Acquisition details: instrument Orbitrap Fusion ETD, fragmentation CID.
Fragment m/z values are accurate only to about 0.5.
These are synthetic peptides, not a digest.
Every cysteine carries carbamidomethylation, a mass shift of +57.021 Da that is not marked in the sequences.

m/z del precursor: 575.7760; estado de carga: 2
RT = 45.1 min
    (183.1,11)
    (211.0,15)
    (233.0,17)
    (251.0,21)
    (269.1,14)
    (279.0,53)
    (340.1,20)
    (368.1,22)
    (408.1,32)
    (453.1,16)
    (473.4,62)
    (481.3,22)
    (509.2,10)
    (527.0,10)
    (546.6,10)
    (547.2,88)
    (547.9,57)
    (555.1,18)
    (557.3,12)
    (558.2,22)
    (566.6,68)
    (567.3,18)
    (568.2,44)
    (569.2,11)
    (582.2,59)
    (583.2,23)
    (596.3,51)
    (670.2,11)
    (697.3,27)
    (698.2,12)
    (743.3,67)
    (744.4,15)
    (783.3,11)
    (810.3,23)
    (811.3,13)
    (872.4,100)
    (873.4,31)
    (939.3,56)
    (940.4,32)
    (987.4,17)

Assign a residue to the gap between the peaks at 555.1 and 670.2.
Spacing 115.1 -> aspartate (D), residue mass 115.0.

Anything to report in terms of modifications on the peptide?
None.

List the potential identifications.
1. YDEFDLVLH (prob. 99%)

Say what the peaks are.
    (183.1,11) ?
    (211.0,15) ?
    (233.0,17) ?
    (251.0,21) a2
    (269.1,14) y2
    (279.0,53) b2
    (340.1,20) ?
    (368.1,22) y3
    (408.1,32) b3
    (453.1,16) ?
    (473.4,62) ?
    (481.3,22) y4
    (509.2,10) ?
    (527.0,10) ?
    (546.6,10) ?
    (547.2,88) ?
    (547.9,57) ?
    (555.1,18) b4
    (557.3,12) ?
    (558.2,22) ?
    (566.6,68) precursor-H2O^2
    (567.3,18) ?
    (568.2,44) ?
    (569.2,11) ?
    (582.2,59) ?
    (583.2,23) ?
    (596.3,51) y5
    (670.2,11) b5
    (697.3,27) ?
    (698.2,12) ?
    (743.3,67) y6
    (744.4,15) y6 M+1
    (783.3,11) b6
    (810.3,23) ?
    (811.3,13) ?
    (872.4,100) y7
    (873.4,31) y7 M+1
    (939.3,56) ?
    (940.4,32) ?
    (987.4,17) y8

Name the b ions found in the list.
b2, b3, b4, b5 and b6.

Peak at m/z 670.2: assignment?
It is b5 at m/z 670.2: the first 5 residues (YDEFD), charge 1+.